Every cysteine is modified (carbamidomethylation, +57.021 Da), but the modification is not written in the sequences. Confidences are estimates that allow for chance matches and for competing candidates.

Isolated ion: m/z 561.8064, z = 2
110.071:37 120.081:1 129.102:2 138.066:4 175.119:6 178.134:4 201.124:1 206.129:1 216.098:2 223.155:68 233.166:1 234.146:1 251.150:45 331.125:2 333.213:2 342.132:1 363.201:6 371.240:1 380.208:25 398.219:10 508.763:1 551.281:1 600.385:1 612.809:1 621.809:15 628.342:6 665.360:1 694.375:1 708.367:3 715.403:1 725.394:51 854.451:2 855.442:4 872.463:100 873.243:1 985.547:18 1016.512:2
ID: HIFPPNLER
How sure: 0.99
Formula: C52H79N15O13
Calculated mass: 1121.5982 Da
Error: +0.1 ppm
Explained intensity: 89%
Precursor neutral mass: 1121.598 Da
Residues the ladder does not order: P5-E8
Peak identities:
175.119: y1
628.342: y5
725.394: y6
363.201: y6(2+)
872.463: y7
985.547: y8
251.150: b2
398.219: b3
708.367: y6-NH3
854.451: y7-H2O
855.442: y7-NH3
380.208: b3-H2O
223.155: a2
551.281: internal PPNLE
110.071: imm H
120.081: imm F

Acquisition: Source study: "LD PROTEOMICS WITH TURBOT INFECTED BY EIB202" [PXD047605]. Sample from Scophthalmus maximus. The protein sample was treated with trypsin for digestion. Tandem mass spectra were obtained on Q Exactive HF by means of HCD fragmentation.